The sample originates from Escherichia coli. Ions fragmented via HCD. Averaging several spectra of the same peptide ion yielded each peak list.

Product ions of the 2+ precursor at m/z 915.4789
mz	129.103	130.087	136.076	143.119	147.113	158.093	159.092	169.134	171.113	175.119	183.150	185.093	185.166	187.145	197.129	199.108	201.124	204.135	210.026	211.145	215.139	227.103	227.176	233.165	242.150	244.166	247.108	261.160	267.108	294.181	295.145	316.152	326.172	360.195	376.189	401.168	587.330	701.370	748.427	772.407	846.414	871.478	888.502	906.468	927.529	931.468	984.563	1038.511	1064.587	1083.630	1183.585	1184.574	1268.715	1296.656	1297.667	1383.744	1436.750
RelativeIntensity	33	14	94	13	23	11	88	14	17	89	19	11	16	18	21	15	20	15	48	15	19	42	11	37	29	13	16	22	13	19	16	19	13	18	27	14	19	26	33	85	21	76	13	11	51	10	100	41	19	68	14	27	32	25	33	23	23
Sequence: FLDADGQVLVANGGNLAR [99%]
Chemical formula: C79H128N24O26 | Intensity explained: 42% | Residues the ladder does not order: F1-L2, G6-Q7, G13-A17
Peak annotations: 143.119 int. VA-CO, 158.093 y(1)-NH3, 171.113 int. VA, 175.119 y(1), 233.165 a(2), 261.160 b(2), 376.189 b(3), 587.330 y(6), 701.370 y(7), 772.407 y(8), 846.414 b(8), 871.478 y(9), 906.468 parent-H2O++, 984.563 y(10), 1083.630 y(11), 1268.715 y(13), 1383.744 y(14), 1436.750 y(15)-H2O